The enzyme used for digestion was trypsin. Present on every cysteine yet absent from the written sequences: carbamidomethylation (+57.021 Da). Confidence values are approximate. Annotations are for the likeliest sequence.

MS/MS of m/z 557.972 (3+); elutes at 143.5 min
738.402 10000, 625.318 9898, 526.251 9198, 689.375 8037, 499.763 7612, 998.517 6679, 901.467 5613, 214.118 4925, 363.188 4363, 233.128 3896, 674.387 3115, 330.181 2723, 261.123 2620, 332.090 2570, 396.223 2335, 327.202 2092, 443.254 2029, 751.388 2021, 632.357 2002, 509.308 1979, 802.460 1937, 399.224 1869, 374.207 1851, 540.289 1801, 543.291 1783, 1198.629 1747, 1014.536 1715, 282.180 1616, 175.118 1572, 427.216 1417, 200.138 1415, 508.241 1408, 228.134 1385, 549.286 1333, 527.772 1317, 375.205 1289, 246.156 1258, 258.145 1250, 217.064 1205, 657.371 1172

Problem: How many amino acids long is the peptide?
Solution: Length: 14 residues.

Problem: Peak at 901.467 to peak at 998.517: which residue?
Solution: The step is 97.050; proline (P) has residue mass 97.053 and matches it.

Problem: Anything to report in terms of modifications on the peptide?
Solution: No reportable modification.

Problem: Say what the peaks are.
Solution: 200.138 int. NL-CO; 214.118 b2; 228.134 int. NL; 233.128 int. PY-CO; 258.145 y2-H2O; 261.123 int. PY; 327.202 b3; 363.188 y3; 374.207 int. LPY; 375.205 int. NLF; 499.763 y8++; 508.241 y4-H2O; 526.251 y4; 543.291 b5-H2O; 625.318 y5; 674.387 b6; 738.402 y6; 901.467 y7; 998.517 y8; 1198.629 y10

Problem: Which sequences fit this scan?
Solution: VNLFSLPYLVYSEK
How sure: almost certain, 99%

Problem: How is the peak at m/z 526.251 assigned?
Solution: The signal at m/z 526.251 corresponds to y4, namely the last 4 residues (YSEK), charge 1+.

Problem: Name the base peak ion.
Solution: The peak at m/z 738.402 is the ion y6, which here means the last 6 residues (LVYSEK), charge 1+.